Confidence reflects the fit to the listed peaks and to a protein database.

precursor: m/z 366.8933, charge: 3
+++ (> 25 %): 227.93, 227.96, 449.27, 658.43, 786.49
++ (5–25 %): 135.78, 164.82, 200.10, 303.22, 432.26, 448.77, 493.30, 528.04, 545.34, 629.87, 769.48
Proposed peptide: IAQQILEKR
Match probability: 99%
Next best: none close
Mods: none
Elemental formula: C48H87N15O14
Calculated monoisotopic mass: 1097.6557 Da
Explained intensity: 52%
Cleavages seen: 6 of 8
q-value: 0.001
Marked peaks: 200.10 -> int. AQ, 303.22 -> y2+, 432.26 -> y3+, 448.77 -> y7-H2O++, 449.27 -> y7-NH3++, 493.30 -> y8++, 545.34 -> y4+, 658.43 -> y5+, 786.49 -> y6+

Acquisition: The study covers Mus musculus and Heterocephalus glaber. Tissue homogenized in RIPA, SDS-PAGE, gel bands (22-65 kDa) excised, reduced, alkylated, trypsin digested, StageTip cleanup; nanoLC C18 on Orbitrap Exploris 480 with FAIMS (-40/-60 V), DDA top 12. Recorded for this sample: extract: in-gel tryptic digest. Enzyme used for proteolysis: trypsin. Acquired on Orbitrap Exploris 480 with HCD.